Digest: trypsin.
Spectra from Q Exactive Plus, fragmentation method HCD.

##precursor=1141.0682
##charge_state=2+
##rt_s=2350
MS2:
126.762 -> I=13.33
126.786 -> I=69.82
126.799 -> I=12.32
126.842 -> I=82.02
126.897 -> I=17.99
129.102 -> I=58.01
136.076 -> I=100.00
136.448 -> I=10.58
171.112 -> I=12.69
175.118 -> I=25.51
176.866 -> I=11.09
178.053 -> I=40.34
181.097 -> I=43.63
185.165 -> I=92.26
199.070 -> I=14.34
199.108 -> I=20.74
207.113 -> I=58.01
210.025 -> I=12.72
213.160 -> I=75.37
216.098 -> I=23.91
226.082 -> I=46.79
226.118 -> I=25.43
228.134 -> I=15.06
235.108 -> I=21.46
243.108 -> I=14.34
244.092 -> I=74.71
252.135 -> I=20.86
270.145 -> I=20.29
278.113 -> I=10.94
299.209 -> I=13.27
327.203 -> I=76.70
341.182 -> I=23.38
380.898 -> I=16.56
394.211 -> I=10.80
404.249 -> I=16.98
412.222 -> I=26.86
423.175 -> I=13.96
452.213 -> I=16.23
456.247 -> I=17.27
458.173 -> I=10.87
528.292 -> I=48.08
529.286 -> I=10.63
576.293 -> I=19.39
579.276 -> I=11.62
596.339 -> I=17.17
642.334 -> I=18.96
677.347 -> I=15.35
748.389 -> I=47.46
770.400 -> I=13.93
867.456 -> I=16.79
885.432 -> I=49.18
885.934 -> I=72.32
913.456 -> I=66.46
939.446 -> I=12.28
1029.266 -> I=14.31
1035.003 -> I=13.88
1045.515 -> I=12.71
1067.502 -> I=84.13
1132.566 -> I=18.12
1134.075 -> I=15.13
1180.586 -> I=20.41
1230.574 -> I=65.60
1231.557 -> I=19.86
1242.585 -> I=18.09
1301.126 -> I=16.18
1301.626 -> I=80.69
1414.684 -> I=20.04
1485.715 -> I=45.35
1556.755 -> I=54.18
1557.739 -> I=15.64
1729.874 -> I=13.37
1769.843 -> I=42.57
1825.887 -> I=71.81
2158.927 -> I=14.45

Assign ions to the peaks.
404.249 [y3 +KEK]; 576.293 [y5 +GD]; 677.347 [y6 +T]; 748.389 [y7 +A]; 1067.502 [y10 +GFD]; 1230.574 [y11 +Y]; 1301.626 [y12 +A]; 1414.684 [y13 +L]; 1485.715 [y14 +A]; 1556.755 [y15 +A]; 1825.887 [y18 +PTA]; 913.456 [y18^2]; 1035.003 [y20^2 +NE]; 213.160 [b2 +VI]; 327.203 [b3 +N]; 456.247 [b4 +E]; 867.456 [b9]; 129.102 [y1-H2O]; 185.165 [a2]; 299.209 [a3]; 1132.566 [p-NH3^2]; 171.112 [int. PT-CO]; 181.097 [int. PT-H2O]; 199.108 [int. PT]; 207.113 [int. AY-CO]; 216.098 [int. NE-CO]; 226.082 [int. NE-H2O]; 228.134 [int. IN]; 235.108 [int. AY]; 244.092 [int. NE]; 252.135 [int. PTA-H2O]; 270.145 [int. PTA]; 341.182 [int. PTAA]; 412.222 [int. PTAAA]; 136.076 [immonium Y]

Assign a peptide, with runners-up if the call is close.
VINEPTAAALAYGFDATGDKEK
Confidence: very strong
Alternative assignments: none in contention

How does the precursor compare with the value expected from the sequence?
Theoretical m/z = 1141.0710, thus error = -2.4 ppm.

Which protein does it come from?
Luminal-binding protein 2 (bip2, Q8T869), residues 200 to 221.

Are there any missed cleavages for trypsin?
Number missed: 1, directly after K20.